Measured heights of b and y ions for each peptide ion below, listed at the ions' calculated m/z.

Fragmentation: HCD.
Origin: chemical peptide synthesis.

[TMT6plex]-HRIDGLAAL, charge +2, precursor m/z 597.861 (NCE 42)
132.102,230 <y1>
203.139,190 <y2>
274.176,20 <y3>
367.229,70 <b1>
376.224,999 <b4++>
404.735,470 <b5++>
461.277,450 <b6++>
496.796,470 <b7++>
523.330,40 <b2>
532.314,110 <b8++>
636.414,10 <b3>
751.441,110 <b4>
808.463,100 <b5>
828.494,30 <y8>
921.547,90 <b6>
992.584,80 <b7>
1063.621,20 <b8>

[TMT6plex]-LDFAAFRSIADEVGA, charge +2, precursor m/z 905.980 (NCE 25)
343.254,70 <b1>
458.281,350 <b2>
525.800,30 <b7++>
605.350,30 <b3>
625.858,50 <b9++>
661.377,70 <b10++>
718.890,999 <b11++>
747.424,40 <b5>
783.412,370 <b12++>
832.946,669 <b13++>
861.457,220 <b14++>
1050.593,30 <b7>
1135.574,40 <y11>
1206.611,50 <y12>
1250.709,30 <b9>
1353.680,220 <y13>
1468.707,50 <y14>

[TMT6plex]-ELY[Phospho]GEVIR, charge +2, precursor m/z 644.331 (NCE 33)
175.119,999 <y1>
288.203,260 <y2>
359.213,260 <b1>
387.271,220 <y3>
472.297,140 <b2>
573.336,60 <y5>
715.327,70 <b3>
772.348,70 <b4>
816.365,40 <y6>
901.391,490 <b5>
929.449,160 <y7>
1000.459,410 <b6>
1113.543,270 <b7>

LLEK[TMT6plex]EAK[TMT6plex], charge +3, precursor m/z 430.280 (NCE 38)
227.175,170 <b2>
376.276,430 <y1>
447.313,420 <y2>
467.310,509 <y4++>
531.832,999 <y5++>
576.355,230 <y3>
588.374,390 <y6++>

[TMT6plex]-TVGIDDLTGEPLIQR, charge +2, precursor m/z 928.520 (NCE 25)
175.119,280 <y1>
303.178,90 <y2>
331.218,390 <b1>
416.262,60 <y3>
430.286,450 <b2>
487.308,160 <b3>
600.392,270 <b4>
626.398,999 <y5>
715.419,779 <b5>
755.441,50 <y6>
812.462,220 <y7>
830.446,939 <b6>
913.510,210 <y8>
943.530,190 <b7>
1026.594,849 <y9>
1044.578,160 <b8>
1101.599,60 <b9>
1141.621,609 <y10>
1230.641,809 <b10>
1256.648,220 <y11>
1369.732,70 <y12>
1426.754,360 <y13>
1440.778,70 <b12>
1525.822,230 <y14>
1553.862,50 <b13>
1681.921,90 <b14>

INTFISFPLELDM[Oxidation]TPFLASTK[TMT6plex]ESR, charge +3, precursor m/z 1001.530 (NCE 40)
175.119,220 <y1>
228.134,709 <b2>
262.151,250 <y2>
329.182,460 <b3>
476.250,90 <b4>
504.288,60 <y7++>
560.830,50 <y8++>
634.364,60 <y9++>
682.890,569 <y10++>
733.414,120 <y11++>
748.451,80 <y4>
806.932,60 <y12++>
849.499,100 <y5>
936.531,240 <y6>
1007.568,360 <y7>
1120.652,180 <y8>
1267.721,100 <y9>
1364.774,999 <y10>
1465.821,140 <y11>

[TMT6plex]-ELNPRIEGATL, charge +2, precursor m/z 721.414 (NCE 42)
132.102,80 <y1>
233.150,200 <y2>
359.213,539 <b1>
420.250,260 <b5++>
472.297,320 <b2>
476.793,30 <b6++>
541.314,190 <b7++>
542.311,30 <y10++>
569.825,50 <b8++>
586.340,999 <b3>
605.343,40 <b9++>
655.867,30 <b10++>
683.393,50 <b4>
856.489,150 <y8>
970.532,100 <y9>
1081.620,20 <b7>
1083.616,130 <y10>
1138.642,20 <b8>

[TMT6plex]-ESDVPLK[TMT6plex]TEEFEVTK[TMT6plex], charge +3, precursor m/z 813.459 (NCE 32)
359.213,200 <b1>
376.276,230 <y1>
446.245,60 <b2>
477.323,290 <y2>
561.272,999 <b3>
576.392,220 <y3>
614.371,290 <b7++>
660.340,390 <b4>
664.895,140 <b8++>
705.434,170 <y4>
729.416,310 <b9++>
757.393,30 <b5>
784.950,120 <y9++>
793.938,380 <b10++>
841.492,20 <y10++>
852.503,230 <y5>
867.472,170 <b11++>
870.477,60 <b6>
890.019,589 <y11++>
931.993,380 <b12++>
939.553,609 <y12++>
981.545,340 <y6>
997.067,50 <y13++>
1032.051,80 <b14++>
1040.583,190 <y14++>
1110.588,90 <y7>
1211.636,150 <y8>
1568.894,10 <y9>
1779.030,20 <y11>